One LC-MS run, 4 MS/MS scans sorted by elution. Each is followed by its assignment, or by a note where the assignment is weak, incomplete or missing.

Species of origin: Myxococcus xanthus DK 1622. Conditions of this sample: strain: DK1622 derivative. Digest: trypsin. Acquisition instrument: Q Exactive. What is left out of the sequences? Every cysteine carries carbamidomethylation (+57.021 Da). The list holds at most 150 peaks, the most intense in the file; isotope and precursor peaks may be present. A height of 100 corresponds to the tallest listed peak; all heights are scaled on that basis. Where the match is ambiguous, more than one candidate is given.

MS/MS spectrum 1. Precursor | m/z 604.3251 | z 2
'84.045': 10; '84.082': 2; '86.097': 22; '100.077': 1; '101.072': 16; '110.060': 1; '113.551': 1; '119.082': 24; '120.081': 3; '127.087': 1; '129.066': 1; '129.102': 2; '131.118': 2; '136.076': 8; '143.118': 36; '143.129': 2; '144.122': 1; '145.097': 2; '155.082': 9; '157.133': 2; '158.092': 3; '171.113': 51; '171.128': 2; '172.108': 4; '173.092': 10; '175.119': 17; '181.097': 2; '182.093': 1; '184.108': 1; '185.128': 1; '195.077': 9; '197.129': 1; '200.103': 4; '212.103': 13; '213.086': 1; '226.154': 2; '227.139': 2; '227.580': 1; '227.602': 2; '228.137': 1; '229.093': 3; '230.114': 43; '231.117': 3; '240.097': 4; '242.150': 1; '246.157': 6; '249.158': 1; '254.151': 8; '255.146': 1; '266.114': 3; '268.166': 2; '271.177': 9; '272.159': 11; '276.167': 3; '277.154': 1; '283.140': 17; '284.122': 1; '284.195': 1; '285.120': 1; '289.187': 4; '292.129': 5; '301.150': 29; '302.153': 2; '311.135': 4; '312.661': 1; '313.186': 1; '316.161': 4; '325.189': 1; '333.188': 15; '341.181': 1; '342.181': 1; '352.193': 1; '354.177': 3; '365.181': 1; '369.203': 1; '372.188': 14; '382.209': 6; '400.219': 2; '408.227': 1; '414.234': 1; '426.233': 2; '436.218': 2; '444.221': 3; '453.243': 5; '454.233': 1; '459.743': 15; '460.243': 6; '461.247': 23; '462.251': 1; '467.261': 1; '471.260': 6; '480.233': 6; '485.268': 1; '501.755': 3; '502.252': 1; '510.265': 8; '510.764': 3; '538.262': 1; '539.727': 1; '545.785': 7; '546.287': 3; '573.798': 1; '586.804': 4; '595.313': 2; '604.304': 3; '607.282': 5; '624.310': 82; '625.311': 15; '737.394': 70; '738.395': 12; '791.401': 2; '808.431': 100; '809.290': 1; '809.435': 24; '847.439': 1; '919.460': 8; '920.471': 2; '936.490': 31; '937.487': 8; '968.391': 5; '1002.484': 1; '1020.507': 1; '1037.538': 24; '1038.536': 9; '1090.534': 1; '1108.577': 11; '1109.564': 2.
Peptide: VATQAIYQSAR
Confidence in the match: 0.90
Competing matches: none in contention
Molecular formula: C52H86N16O17
Backbone bonds with an ion: 10 of 10
Neutral mass: 1206.636 Da
Order taken from the database: none
Annotation:
808.431  y(7)
624.310  y(5)
737.394  y(6)
171.113  b(2)
230.114  internal TQ
143.118  a(2)
936.490  y(8)
301.150  internal ATQ
809.435  y(7) M+1
1037.538  y(9)
461.247  y(4)
86.097  imm. L/I
283.140  internal ATQ-18
175.119  y(1)
101.072  imm. Q
333.188  y(3)
625.311  y(5) M+1
459.743  y(8)-18^2+
372.188  internal ATQA
212.103  internal TQ-18
738.395  y(6) M+1
1108.577  y(10)
272.159  b(3)
84.045  imm. Q-17
173.092  internal AT
155.082  internal AT-18
1038.536  y(9) M+1
254.151  b(3)-18
510.265  y(9)-18^2+
937.487  y(8) M+1
136.076  imm. Y
919.460  y(8)-17
545.785  y(10)-18^2+
246.157  y(2)
382.209  b(4)-18
471.260  b(5)
460.243  y(8)-18^2+ M+1
453.243  b(5)-18
292.129  internal YQ
607.282  y(5)-17
200.103  internal QA
172.108  internal QA-28
316.161  y(3)-17
546.287  y(10)-18^2+ M+1
158.092  y(1)-17
444.221  y(4)-17
510.764  y(9)-18^2+ M+1
231.117  internal TQ M+1
920.471  y(8)-17 M+1
400.219  b(4)
791.401  y(7)-17
145.097  internal AT-28
157.133  internal AI-28
302.153  internal ATQ M+1
185.128  internal AI
313.186  internal QAI
454.233  b(5)-17
249.158  internal IY-28
414.234  internal TQAI
462.251  y(4) M+1
312.661  y(5)^2+
144.122  a(2) M+1
1020.507  y(9)-17
369.203  y(6)^2+
277.154  internal IY

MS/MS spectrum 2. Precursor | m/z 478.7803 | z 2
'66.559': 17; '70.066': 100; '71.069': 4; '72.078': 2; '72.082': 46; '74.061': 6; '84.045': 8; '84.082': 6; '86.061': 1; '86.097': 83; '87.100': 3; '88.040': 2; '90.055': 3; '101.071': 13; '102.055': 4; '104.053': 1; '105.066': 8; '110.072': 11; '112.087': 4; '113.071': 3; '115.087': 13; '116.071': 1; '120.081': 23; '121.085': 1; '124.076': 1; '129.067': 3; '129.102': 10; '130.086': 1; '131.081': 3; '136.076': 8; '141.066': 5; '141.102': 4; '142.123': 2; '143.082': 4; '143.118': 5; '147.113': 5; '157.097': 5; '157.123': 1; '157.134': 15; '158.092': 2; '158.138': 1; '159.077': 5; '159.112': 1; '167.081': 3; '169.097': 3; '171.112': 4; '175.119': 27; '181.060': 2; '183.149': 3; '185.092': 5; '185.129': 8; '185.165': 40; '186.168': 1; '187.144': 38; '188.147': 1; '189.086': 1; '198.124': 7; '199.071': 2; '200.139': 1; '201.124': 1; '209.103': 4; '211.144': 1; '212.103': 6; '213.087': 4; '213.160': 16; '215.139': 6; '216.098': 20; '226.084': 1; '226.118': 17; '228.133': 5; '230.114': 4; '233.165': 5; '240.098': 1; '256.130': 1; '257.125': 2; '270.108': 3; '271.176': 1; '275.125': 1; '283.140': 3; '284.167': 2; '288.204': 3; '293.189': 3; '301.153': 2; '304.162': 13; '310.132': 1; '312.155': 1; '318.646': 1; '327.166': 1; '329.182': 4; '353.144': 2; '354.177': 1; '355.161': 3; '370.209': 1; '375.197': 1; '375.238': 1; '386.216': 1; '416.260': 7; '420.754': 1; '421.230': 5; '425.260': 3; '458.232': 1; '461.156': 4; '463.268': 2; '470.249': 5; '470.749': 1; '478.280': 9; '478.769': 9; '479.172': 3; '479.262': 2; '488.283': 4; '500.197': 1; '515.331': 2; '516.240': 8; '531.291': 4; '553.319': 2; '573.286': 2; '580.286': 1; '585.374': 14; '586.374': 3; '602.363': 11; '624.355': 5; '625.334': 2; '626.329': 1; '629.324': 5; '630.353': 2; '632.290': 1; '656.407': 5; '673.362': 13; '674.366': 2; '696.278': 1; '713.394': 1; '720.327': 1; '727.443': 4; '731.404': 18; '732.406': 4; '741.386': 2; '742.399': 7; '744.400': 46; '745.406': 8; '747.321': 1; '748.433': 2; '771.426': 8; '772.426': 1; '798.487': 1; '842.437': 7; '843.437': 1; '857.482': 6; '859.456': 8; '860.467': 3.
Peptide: VLAGQLAER
Confidence in the match: 0.95
Competing matches: none in contention
Molecular formula: C41H73N13O13
Backbone bonds with an ion: 7 of 8
Organism: Myxococcus xanthus
Neutral mass: 955.546 Da
Order taken from the database: G4-Q5
Annotation:
86.097  imm. L/I
744.400  y(7)
72.082  imm. V
185.165  a(2)
175.119  y(1)
213.160  b(2)
304.162  y(2)
101.071  imm. Q
673.362  y(6)
745.406  y(7) M+1
84.045  imm. E-18
857.482  y(8)
488.283  y(4)
112.087  imm. R-17
102.055  imm. E
87.100  imm. L/I M+1
257.125  internal AGQ
674.366  y(6) M+1
158.092  y(1)-17
375.197  y(3)
370.209  internal LAGQ
186.168  a(2) M+1

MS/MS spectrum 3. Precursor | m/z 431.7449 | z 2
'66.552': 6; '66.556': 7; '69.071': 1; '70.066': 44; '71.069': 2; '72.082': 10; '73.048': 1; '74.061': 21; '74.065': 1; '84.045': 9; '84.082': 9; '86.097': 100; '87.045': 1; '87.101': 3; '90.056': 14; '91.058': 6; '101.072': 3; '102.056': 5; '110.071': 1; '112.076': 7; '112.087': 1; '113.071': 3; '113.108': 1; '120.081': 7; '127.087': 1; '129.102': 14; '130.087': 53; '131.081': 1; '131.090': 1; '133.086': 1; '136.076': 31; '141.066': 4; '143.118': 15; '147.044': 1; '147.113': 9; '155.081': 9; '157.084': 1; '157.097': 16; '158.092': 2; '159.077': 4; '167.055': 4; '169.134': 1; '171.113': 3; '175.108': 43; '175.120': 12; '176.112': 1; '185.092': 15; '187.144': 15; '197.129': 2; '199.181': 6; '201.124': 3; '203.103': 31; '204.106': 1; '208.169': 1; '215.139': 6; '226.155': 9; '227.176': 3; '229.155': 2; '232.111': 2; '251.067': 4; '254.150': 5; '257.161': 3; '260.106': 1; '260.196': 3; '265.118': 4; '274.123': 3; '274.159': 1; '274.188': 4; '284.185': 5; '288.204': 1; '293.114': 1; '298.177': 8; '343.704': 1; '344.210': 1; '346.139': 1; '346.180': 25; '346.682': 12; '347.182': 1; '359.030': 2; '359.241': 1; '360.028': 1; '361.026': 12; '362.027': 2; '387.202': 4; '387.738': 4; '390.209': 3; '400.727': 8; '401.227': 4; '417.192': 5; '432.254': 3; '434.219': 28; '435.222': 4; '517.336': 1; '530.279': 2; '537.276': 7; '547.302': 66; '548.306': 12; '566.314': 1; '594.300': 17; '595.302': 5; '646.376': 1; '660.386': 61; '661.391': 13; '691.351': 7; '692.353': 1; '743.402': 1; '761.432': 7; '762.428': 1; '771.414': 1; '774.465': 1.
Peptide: no peptide assigned
Neutral mass: 861.475 Da

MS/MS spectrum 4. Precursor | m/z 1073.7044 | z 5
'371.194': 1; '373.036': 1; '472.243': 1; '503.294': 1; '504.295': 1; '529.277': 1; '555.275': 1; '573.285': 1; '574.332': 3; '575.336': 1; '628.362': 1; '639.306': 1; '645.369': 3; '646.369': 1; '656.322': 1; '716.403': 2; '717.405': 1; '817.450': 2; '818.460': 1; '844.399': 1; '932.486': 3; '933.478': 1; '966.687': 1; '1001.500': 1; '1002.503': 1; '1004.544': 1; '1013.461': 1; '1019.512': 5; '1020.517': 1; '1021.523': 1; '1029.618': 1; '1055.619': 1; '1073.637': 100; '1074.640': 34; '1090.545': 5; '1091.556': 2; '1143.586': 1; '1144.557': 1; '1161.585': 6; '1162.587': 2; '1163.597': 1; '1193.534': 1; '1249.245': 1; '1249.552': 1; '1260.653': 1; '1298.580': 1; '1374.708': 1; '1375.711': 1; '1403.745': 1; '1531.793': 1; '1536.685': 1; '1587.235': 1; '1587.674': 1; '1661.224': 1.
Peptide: not identified
Neutral mass: 5363.486 Da